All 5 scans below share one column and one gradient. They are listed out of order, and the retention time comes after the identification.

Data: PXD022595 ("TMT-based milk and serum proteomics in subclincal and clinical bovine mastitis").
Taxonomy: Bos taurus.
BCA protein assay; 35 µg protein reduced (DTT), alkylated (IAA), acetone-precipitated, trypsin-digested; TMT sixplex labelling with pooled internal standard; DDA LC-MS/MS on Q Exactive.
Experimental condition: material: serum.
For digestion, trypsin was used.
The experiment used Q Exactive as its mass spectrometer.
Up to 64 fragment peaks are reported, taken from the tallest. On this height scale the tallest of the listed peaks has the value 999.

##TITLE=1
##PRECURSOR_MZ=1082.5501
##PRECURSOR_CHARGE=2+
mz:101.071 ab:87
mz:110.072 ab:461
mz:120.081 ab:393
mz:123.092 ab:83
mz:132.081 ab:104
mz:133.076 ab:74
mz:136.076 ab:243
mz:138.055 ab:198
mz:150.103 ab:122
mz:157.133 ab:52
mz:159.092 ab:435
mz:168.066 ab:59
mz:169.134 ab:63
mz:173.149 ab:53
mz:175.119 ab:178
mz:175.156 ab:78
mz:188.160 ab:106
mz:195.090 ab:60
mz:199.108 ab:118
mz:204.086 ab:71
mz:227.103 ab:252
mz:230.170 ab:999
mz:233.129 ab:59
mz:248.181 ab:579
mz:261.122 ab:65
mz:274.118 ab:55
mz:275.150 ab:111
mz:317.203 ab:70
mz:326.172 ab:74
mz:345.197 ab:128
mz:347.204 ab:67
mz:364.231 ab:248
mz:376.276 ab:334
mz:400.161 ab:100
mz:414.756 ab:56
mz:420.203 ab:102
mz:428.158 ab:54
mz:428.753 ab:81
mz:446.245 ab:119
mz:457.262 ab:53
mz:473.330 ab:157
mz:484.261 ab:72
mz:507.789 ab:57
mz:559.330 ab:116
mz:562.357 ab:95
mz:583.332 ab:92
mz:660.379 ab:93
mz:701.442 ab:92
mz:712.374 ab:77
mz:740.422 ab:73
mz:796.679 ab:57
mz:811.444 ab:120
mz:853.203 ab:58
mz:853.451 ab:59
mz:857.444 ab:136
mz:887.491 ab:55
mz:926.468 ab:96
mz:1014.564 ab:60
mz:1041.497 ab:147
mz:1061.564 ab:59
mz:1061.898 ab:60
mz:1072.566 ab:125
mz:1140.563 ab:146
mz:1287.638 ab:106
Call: (tmt)-VQFSWFVDDVEVHTAR (0.99)
Annotated peaks: Imm-Q (101.07); Imm-H (110.07); Imm-F (120.08); Imm-W (159.09); y1 (175.12); whole tag (230.17); y3 (347.20); y4 (484.26); y5 (583.33); y6 (712.37); y7 (811.44); y8 (926.47); y9 (1041.50); y10 (1140.56); y11 (1287.64)
Recorded at 95.5 min

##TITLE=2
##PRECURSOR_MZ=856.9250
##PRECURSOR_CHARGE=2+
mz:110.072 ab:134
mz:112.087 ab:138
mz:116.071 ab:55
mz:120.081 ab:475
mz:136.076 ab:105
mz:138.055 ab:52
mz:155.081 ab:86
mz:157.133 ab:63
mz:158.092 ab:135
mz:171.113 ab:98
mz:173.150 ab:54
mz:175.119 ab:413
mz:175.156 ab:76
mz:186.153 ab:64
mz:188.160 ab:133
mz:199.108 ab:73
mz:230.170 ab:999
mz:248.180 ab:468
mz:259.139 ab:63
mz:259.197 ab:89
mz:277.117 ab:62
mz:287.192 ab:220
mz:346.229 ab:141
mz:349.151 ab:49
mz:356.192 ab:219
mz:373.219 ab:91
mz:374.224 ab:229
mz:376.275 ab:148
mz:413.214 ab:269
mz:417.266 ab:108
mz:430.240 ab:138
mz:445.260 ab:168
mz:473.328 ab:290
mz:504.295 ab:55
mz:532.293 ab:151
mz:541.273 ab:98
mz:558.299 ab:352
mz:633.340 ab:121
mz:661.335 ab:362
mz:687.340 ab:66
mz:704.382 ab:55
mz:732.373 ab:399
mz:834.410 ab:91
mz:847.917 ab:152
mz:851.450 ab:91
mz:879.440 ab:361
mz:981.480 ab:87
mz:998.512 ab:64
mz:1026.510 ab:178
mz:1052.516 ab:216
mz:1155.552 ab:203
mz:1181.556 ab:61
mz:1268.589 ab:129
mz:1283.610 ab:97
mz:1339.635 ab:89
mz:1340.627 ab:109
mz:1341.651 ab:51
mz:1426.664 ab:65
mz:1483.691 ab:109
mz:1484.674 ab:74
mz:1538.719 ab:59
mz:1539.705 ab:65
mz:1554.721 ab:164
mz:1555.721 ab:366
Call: (tmt)-GSASEAFFEQGPTR (0.99)
Annotated peaks: Imm-R-NH3 (112.09); Imm-F (120.08); int. GP (155.08); y1-NH3 (158.09); int. PT-CO (171.11); y1 (175.12); int. PT (199.11); whole tag (230.17); y2-NH3 (259.14); a1 (259.20); int. FE (277.12); b1 (287.19); a2 (346.23); y3-NH3 (356.19); y3 (373.22); b2 (374.22); y4-NH3 (413.21); a3 (417.27); y4 (430.24); b3 (445.26); a4 (504.30); b4 (532.29); y5-NH3 (541.27); y5 (558.30); a5 (633.34); b5 (661.34); y6 (687.34); a6 (704.38); b6 (732.37); y7 (834.41); parent-H2O^2+ (847.92); a7 (851.45); b7 (879.44); y8 (981.48); a8 (998.51); b8 (1026.51); y9 (1052.52); b9 (1155.55); y10 (1181.56); y11 (1268.59); b10 (1283.61); y12 (1339.64); b11 (1340.63); y13 (1426.66); b13 (1538.72)
Recorded at 69.3 min

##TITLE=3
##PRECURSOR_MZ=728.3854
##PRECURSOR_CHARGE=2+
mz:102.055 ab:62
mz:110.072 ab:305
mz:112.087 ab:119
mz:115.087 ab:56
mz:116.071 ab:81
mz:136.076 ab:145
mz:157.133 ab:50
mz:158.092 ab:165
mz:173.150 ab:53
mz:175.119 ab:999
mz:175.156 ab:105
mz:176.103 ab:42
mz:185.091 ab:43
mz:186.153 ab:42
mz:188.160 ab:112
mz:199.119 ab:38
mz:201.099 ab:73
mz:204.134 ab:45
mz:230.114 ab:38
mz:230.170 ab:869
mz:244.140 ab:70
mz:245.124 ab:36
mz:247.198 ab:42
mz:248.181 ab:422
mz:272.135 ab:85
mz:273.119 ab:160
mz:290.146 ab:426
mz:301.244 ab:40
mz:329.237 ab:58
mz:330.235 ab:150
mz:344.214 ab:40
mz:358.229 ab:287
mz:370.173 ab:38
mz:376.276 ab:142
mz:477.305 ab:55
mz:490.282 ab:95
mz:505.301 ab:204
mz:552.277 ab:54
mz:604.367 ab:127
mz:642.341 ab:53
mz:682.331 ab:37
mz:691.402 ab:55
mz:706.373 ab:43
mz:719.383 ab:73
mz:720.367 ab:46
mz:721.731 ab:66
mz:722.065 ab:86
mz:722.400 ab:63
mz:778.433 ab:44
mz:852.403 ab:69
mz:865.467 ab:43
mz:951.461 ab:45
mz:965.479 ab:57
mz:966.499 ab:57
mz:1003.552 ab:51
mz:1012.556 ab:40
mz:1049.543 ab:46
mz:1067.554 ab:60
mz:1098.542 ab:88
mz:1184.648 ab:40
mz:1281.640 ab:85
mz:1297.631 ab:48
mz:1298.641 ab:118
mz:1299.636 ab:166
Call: (tmt)-QFVSSSTTVN(deam)R (0.99)
Annotated peaks: Imm-R-NH3 (112.09); y1-NH3 (158.09); y1 (175.12); whole tag (230.17); y2-H2O (272.14); y2-NH3 (273.12); y2 (290.15); a1 (330.24); b1 (358.23); a2 (477.31); b2 (505.30); b3 (604.37); b4 (691.40); parent-H2O^2+ (719.38); b5 (778.43); y8 (852.40); b6 (865.47); y9 (951.46); b7 (966.50); b8-H2O (1049.54); b8 (1067.55); y10 (1098.54); b10 (1281.64)
Recorded at 56.8 min

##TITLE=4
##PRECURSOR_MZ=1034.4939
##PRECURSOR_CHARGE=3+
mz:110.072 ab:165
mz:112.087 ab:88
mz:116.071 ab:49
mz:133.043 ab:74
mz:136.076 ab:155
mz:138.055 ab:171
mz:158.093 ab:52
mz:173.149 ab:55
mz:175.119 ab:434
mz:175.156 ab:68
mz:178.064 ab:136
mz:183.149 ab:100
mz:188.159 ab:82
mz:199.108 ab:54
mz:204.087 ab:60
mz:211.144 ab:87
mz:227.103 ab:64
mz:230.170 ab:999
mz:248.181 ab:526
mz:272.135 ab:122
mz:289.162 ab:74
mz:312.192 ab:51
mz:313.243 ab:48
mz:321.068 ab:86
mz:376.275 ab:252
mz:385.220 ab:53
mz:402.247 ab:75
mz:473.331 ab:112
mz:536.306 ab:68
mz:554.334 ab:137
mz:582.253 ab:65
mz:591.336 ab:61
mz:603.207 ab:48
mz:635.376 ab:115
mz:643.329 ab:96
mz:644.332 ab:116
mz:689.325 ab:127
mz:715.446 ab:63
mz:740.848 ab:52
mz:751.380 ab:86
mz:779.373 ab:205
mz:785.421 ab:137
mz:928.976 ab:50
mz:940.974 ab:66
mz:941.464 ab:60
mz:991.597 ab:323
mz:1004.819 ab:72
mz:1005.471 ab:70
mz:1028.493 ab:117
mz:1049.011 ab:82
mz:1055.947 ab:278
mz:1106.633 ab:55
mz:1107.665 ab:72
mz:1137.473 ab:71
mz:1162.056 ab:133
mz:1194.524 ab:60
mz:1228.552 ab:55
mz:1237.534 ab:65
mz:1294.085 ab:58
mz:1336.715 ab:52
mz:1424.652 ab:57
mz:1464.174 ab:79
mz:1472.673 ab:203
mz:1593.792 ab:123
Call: C(cam)C(cam)TK(tmt)PESERMPC(cam)TEDYLSLILNR (0.99)
Annotated peaks: Imm-R-NH3 (112.09); a1 (133.04); Imm-Y (136.08); y1-NH3 (158.09); y1 (175.12); whole tag (230.17); y2-NH3 (272.14); y2 (289.16); b2 (321.07); y3-NH3 (385.22); y3 (402.25); int. PC(cam)TED (603.21); b9^2+ (689.33); y6 (715.45); a4 (751.38); b4 (779.37); y15^2+ (940.97); y8 (991.60); b6 (1005.47); parent-H2O^3+ (1028.49); y17^2+ (1049.01); b15^2+ (1055.95); y9 (1106.63); b16^2+ (1137.47); y19^2+ (1162.06); b18^2+ (1237.53); b19^2+ (1294.09); y11 (1336.72); b22^2+ (1464.17); y13 (1593.79)
Recorded at 85.5 min

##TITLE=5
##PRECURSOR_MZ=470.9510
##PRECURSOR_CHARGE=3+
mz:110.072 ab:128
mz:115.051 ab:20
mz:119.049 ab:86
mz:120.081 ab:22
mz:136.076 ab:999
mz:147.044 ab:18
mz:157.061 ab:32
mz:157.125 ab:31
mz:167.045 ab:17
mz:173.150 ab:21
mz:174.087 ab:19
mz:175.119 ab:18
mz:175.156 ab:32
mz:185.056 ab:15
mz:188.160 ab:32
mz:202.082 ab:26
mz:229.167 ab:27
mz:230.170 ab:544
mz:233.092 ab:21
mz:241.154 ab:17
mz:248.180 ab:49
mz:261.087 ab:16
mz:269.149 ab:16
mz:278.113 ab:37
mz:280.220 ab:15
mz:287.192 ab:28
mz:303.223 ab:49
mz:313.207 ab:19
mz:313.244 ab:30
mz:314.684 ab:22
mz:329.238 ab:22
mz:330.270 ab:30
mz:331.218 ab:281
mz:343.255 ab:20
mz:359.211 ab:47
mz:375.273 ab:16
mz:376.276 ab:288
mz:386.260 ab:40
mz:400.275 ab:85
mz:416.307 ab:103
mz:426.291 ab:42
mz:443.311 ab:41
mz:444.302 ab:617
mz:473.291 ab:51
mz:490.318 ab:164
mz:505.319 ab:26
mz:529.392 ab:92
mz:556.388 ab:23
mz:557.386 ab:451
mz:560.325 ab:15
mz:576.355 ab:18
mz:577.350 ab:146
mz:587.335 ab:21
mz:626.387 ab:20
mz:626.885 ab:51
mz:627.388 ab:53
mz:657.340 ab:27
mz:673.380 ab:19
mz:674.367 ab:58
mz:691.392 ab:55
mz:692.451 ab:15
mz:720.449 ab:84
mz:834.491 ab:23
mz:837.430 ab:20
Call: (tmt)-TLIYNSNK(tmt) (0.95) or (tmt)-TIIYNNSK(tmt) (0.05)
Another sequence also explains some of the peaks.
Annotated peaks, assuming the first: Imm-Y (136.08); int. NS-CO (174.09); int. NS (202.08); whole tag (230.17); int. YN (278.11); a1 (303.22); b1 (331.22); y1 (376.28); a2 (416.31); b2-H2O (426.29); b2 (444.30); y2-NH3 (473.29); y2 (490.32); a3 (529.39); b3 (557.39); y3-NH3 (560.33); y3 (577.35); y4-H2O (673.38); y4-NH3 (674.37); y4 (691.39); a4 (692.45); b4 (720.45); b5 (834.49); y5-NH3 (837.43)
Recorded at 63.1 min